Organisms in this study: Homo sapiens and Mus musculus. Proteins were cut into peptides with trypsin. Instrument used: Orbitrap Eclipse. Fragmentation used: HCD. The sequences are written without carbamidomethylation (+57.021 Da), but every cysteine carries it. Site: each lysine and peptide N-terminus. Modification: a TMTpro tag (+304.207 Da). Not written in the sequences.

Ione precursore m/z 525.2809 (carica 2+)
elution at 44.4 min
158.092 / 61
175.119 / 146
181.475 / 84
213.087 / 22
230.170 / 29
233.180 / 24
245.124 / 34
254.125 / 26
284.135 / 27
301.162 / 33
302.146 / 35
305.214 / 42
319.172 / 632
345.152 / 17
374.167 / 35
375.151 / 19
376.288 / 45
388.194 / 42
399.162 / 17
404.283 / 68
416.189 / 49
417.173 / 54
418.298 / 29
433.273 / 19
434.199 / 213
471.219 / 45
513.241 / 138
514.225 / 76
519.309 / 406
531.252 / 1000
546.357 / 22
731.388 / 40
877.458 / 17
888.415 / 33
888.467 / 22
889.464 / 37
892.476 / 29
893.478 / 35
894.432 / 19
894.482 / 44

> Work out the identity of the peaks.
531.252 [y5], 319.172 [y3], 519.309 [b2], 434.199 [y4], 175.119 [y1], 513.241 [y5-H2O], 514.225 [y5-NH3], 404.283 [b1], 158.092 [y1-NH3], 417.173 [y4-NH3], 416.189 [y4-H2O], 376.288 [a1], 305.214 [tag ion], 731.388 [b4], 302.146 [y3-NH3], 245.124 [y2-NH3], 301.162 [y3-H2O], 213.087 [int. DP]

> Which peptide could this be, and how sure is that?
VDPN[Deamidated]GSR
Estimated probability: 0.99

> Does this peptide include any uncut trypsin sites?
Missed sites: 0.